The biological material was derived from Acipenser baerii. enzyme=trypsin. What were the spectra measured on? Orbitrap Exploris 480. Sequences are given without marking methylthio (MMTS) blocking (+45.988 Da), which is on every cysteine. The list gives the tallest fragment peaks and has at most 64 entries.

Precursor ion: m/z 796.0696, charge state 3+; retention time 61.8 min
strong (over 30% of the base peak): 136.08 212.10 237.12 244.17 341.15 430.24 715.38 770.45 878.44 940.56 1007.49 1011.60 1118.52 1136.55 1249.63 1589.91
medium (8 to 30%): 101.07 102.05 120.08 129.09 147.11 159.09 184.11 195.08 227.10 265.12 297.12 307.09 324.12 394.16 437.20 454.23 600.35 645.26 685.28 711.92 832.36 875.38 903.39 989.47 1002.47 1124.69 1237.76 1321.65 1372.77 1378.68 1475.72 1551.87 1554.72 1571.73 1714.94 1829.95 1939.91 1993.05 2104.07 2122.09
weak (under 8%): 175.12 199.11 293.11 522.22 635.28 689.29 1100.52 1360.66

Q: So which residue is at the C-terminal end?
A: That is arginine (R).

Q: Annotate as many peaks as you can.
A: 175.12 y1 | 770.45 y7 | 940.56 y9 | 1011.60 y10 | 1124.69 y11 | 1237.76 y12 | 711.92 y14^2 | 1551.87 y15 | 1714.94 y16 | 1829.95 y17 | 1993.05 y18 | 2122.09 y19 | 265.12 b2 | 394.16 b3 | 2104.07 y19-18 | 237.12 a2 | 136.08 immonium Y

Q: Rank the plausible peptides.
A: TYEYDYEGQLLAGLPEKGLAR (prob. 99%)

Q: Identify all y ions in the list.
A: y1, y7, y9, y10, y11, y12, y14, y15, y16, y17, y18 and y19.